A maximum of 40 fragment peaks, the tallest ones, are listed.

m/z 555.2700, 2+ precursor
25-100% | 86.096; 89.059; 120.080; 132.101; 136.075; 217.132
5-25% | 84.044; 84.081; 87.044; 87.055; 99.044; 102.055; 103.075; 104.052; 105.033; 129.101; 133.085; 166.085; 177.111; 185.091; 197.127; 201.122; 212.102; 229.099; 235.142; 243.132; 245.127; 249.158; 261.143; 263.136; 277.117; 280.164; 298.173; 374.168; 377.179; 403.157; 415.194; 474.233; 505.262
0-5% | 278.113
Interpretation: VYNPMPFEL (prob. 99%)
Theoretical neutral mass: 1108.5263 Da; Matched intensity: 66%; Bonds covered: 6 of 8; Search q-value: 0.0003; From protein: Trafficking protein particle complex subunit 9 (TRAPPC9, Q96Q05)
Peak annotations: [(132.101, "y1 +L"), (261.143, "y2 +E"), (505.262, "y4 +PF"), (263.136, "b2 +VY"), (377.179, "b3 +N"), (474.233, "b4 +P"), (243.132, "y2-H2O"), (245.127, "b2-H2O"), (235.142, "a2"), (212.102, "NP internal"), (229.099, "PM internal"), (277.117, "FE internal"), (278.113, "YN internal"), (374.168, "PFE internal"), (84.044, "imm. E-H2O"), (86.096, "imm. L/I"), (87.055, "imm. N"), (102.055, "imm. E"), (104.052, "imm. M"), (120.080, "imm. F"), (136.075, "imm. Y")]

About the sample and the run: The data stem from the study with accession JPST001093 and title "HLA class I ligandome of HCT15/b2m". This sample is of Homo sapiens origin. Immunopeptidomics study profiling the HLA class I ligandome (peptides presented by HLA class I) of the colorectal cancer cell line HCT15 carrying beta-2-microglobulin (HCT15/b2m). HLA class I complexes were immunoprecipitated with the W6/32 antibody and the eluted peptides analysed by LC-MS/MS; a single run is deposited. Digestion: none; peptides measured without protease treatment. Recorded on Q Exactive.